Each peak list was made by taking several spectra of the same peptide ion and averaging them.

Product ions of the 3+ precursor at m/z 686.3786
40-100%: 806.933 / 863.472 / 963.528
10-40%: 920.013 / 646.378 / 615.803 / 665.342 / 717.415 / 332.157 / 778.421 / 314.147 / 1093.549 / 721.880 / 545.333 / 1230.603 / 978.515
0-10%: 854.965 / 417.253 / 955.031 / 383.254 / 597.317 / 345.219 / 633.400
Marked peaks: 345.219 [y3 +AVR], 545.333 [y5 +SI], 646.378 [y6 +T], 717.415 [y7 +A], 978.515 [y9 +NF], 1093.549 [y10 +D], 1230.603 [y11 +H], 615.803 [y11^2], 665.342 [y12^2 +V], 721.880 [y13^2 +L], 778.421 [y14^2 +L], 806.933 [y15^2 +G], 863.472 [y16^2 +L], 920.013 [y17^2 +I], 963.528 [y18^2 +S], 332.157 [b3 +MSI], 597.317 [b11^2], 854.965 [y16-17^2], 314.147 [b3-18], 383.254 [GLLV internal]
Matches:
- MSILGLLVHDNFATSIAVR	99%
PTMs: none
Chemical formula: C92H153N25O26S
Monoisotopic mass: 2056.1139 Da
Explained intensity: 96%
Backbone bonds with an ion: 15 of 18

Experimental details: The sample was sourced from Zea mays. Fragmentation method: CID.